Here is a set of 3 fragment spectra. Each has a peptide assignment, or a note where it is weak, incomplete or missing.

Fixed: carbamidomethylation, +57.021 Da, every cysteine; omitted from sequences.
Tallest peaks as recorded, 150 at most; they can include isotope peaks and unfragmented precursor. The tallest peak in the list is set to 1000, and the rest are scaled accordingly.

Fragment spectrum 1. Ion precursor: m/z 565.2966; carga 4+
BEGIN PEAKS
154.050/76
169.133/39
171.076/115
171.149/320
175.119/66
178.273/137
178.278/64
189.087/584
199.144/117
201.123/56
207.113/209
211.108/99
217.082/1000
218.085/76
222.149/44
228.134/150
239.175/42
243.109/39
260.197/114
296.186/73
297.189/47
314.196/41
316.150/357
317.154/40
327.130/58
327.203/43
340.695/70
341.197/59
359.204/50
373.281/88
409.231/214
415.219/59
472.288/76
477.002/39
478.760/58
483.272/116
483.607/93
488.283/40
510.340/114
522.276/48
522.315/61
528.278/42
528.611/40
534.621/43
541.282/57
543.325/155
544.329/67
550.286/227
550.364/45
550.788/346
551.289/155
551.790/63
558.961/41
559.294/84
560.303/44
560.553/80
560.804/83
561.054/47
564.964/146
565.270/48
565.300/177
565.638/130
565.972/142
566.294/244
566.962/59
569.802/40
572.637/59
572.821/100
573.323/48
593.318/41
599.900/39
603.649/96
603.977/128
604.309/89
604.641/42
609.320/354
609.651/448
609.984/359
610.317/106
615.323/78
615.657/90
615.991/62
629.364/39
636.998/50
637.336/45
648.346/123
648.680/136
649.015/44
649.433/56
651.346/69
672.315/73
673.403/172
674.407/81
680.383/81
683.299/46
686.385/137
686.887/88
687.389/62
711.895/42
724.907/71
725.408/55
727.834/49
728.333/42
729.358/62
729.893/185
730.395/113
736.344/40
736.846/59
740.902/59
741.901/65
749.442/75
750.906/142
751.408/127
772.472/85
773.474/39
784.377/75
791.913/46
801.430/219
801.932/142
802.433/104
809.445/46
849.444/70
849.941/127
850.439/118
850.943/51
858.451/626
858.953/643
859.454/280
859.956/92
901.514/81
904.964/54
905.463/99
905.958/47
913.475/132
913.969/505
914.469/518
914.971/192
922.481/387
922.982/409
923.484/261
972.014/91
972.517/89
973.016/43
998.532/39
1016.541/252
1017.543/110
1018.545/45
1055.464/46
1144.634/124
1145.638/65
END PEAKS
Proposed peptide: SEVVQNTENLKDEVYHILK (confidence 0.99)
Precursor neutral mass: 2257.157 Da
Termini: one end was not made by the enzyme
Annotated peaks:
ion	m/z
y2	260.197
y3	373.281
y4	510.340
y5	673.403
y6	772.472
y7	901.514
y8	1016.541
y9	1144.634
y9++	572.821
y10++	629.364
y11++	686.385
y12++	750.906
y13++	801.430
y13+++	534.621
y14++	858.451
y14+++	572.637
y15++	922.481
y15+++	615.323
y16++	972.014
y16+++	648.346
b2	217.082
b3	316.150
b4	415.219
y8-H2O	998.532
y12-H2O++	741.901
y14-H2O++	849.444
y14-NH3++	849.941
y15-H2O++	913.475
y15-NH3++	913.969
b14-H2O++	784.377
a2	189.087
precursor++++	565.300
int VV-CO	171.149
int VV	199.144
int VQ	228.134
int QN	243.109
int VVQ	327.203
b2 iso1	218.085
b3 iso1	317.154
y9++ iso1	573.323
y15+++ iso1	615.657
y15+++ iso2	615.991
y16+++ iso1	648.680
y16+++ iso2	649.015
y5 iso1	674.407
y11++ iso1	686.887
y11++ iso2	687.389
y12++ iso1	751.408
y6 iso1	773.474
y13++ iso1	801.932
y13++ iso2	802.433
y14-NH3++ iso1	850.439
y14-NH3++ iso2	850.943
y14++ iso1	858.953
y14++ iso2	859.454
y14++ iso3	859.956
y15-NH3++ iso1	914.469
y15-NH3++ iso2	914.971
y15++ iso1	922.982
y15++ iso2	923.484
y16++ iso1	972.517
y16++ iso2	973.016
y8 iso1	1017.543
y8 iso2	1018.545
y9 iso1	1145.638

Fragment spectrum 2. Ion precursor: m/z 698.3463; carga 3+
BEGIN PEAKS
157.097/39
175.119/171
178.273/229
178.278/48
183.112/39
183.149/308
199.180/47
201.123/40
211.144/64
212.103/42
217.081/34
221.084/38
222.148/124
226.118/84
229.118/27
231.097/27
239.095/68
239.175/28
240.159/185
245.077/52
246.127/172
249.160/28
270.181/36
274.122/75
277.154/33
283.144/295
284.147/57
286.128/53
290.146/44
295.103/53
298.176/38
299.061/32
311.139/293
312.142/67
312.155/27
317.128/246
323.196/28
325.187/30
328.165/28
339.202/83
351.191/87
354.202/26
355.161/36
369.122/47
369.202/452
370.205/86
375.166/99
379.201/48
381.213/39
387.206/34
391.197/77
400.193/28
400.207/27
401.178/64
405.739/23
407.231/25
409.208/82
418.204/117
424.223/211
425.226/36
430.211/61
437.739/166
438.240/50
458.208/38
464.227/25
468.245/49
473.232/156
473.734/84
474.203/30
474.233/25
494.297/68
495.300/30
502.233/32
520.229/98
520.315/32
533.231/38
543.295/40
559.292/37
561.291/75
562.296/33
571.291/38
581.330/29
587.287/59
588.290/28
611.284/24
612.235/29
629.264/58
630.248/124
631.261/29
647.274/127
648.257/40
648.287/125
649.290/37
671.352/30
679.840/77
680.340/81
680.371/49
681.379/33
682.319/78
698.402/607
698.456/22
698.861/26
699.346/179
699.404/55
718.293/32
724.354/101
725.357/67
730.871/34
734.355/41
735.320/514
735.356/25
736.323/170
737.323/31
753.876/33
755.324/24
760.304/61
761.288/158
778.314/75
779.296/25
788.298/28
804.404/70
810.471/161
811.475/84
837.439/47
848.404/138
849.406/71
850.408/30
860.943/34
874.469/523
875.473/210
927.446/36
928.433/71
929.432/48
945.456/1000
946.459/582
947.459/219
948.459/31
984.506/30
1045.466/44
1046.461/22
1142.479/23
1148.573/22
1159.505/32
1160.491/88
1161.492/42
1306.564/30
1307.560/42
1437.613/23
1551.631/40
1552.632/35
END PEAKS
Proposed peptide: unknown
Precursor neutral mass: 2092.017 Da

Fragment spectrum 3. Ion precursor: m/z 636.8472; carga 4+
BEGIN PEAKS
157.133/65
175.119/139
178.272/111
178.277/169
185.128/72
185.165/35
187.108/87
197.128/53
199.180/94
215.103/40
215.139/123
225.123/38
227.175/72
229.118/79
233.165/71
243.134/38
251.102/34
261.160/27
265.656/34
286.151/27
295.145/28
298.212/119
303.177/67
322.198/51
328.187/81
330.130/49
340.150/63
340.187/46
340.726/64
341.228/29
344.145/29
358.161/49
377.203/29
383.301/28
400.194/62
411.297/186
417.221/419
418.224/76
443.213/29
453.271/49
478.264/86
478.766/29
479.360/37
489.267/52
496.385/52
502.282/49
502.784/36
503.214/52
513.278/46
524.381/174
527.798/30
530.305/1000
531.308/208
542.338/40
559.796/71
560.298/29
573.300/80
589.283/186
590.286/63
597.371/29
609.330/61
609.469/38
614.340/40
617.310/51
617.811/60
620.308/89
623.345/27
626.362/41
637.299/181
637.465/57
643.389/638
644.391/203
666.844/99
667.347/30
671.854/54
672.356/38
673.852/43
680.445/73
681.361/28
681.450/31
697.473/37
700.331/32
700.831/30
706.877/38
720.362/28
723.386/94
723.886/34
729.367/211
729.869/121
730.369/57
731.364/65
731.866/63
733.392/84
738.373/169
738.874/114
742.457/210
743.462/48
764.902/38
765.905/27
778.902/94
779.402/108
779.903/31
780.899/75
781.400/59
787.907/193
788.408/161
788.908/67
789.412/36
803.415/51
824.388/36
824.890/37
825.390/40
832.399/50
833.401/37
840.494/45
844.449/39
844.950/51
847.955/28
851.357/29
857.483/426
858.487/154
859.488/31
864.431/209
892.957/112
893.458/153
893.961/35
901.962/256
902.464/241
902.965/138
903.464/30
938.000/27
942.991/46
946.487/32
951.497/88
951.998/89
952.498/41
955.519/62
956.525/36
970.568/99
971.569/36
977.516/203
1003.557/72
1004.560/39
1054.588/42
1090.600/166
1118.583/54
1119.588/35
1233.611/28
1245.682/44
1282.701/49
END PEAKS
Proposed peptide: ELIIGDRQTGKTAM[Oxidation]AIDAIINQR with an M+1 precursor (confidence 0.90)
Precursor neutral mass: 2543.360 Da (M+1 peak)
Annotated peaks:
ion	m/z
y1	175.119
y2	303.177
y3	417.221
y4	530.305
y4++	265.656
y5	643.389
y5++	322.198
y12++	666.844
b2	243.134
y2-NH3	286.151
y3-NH3	400.194
y4-NH3	513.278
y5-NH3	626.362
b2-H2O	225.123
b6-H2O	623.345
a2	215.139
int AII	298.212
y3 iso1	418.224
y4 iso1	531.308
y5 iso1	644.391
y12++ iso1	667.347

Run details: Proteolysis: trypsin. Which instrument? Orbitrap Fusion Lumos.